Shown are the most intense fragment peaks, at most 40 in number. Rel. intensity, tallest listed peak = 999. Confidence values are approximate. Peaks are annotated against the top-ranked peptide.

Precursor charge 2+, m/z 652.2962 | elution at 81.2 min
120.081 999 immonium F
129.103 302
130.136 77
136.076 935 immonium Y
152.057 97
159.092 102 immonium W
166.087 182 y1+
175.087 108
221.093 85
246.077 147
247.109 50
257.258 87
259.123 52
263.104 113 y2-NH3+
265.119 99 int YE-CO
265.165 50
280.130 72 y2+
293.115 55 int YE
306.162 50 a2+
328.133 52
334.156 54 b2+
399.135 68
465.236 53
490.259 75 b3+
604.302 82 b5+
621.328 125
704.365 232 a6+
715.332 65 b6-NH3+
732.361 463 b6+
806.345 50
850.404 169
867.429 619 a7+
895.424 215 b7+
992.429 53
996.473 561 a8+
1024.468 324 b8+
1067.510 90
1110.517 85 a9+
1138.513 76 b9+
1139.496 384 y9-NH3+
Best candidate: FWRGGQYENF
Reliability: 99%
PTMs: none; Chemical formula: C62H78N16O16; Calculated monoisotopic mass: 1302.5782 Da; Error: -0.2 ppm; Explained intensity: 77%; Cleavages seen: 7 of 9; Residues the ladder does not order: F1-W2

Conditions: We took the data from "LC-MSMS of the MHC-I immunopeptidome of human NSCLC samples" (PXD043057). The material is from Homo sapiens. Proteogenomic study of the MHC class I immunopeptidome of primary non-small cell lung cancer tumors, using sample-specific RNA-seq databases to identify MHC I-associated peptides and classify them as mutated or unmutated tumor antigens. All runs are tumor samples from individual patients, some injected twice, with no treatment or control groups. Experimental condition: material: lung tumor tissue; clinical group: non-small cell lung carcinoma; extract: MHC class I immunoprecipitation (W6/32), eluted peptides. These are peptides measured without any protease digest. Spectrometer: orbitrap.